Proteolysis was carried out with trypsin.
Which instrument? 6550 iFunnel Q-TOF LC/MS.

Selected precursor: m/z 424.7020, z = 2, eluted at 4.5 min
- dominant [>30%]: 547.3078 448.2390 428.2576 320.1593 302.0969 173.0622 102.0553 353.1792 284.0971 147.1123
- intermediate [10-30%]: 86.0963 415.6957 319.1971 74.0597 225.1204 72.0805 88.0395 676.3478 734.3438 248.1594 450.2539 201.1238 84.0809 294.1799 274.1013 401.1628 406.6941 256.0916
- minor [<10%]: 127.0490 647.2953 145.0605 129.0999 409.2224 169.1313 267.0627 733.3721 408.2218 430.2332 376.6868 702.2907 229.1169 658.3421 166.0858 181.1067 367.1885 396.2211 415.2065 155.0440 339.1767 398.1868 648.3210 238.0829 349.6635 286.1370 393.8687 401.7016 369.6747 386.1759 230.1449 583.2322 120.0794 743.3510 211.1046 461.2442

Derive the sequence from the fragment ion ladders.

Precursor m/z 424.7020, charge 2+, neutral mass 847.389 Da.

We read the y series from the C-terminus, starting from water plus a proton (19.018):
y1 147.1123: +128.0945 = K
y2 248.1594: +101.0471 = T
y3 319.1971: +71.0377 = A
y4 448.2390: +129.0419 = E
y5 547.3078: +99.0688 = V
y6 676.3478: +129.0400 = E
y7 733.3721: +57.0243 = G
Last y ion to MH+: 115.02 = D

b series, read from the N-terminus, starting from a proton (1.007):
b? 302.0969: +301.0896 = a gap (could be D + W, in either order)
b? 401.1628: +99.0659 = V
b? 702.2907: +301.1279 = a gap, not read here
Final b -> MH+ less water: 128.10 = K

DGEVEATK, calculated mass 847.392 Da, is the peptide that was matched.

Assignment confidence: 99%
Ion assignments: y5 = 547.3078; y4 = 448.2390; b3 = 302.0969; immonium E = 102.0553; y1 = 147.1123; precursor-H2O++ = 415.6957; y3 = 319.1971; immonium T = 74.0597; immonium V = 72.0805; a1 = 88.0395; y6 = 676.3478; y2 = 248.1594; internal EV-CO = 201.1238; immonium K-NH3 = 84.0809; a3 = 274.1013; b4 = 401.1628; a2 = 145.0605; y7 = 733.3721; b7 = 702.2907; internal EV = 229.1169; y6-H2O = 658.3421; y7++ = 367.1885; b2-H2O = 155.0440; internal GEV = 286.1370; b6-H2O = 583.2322; internal EV-H2O = 211.1046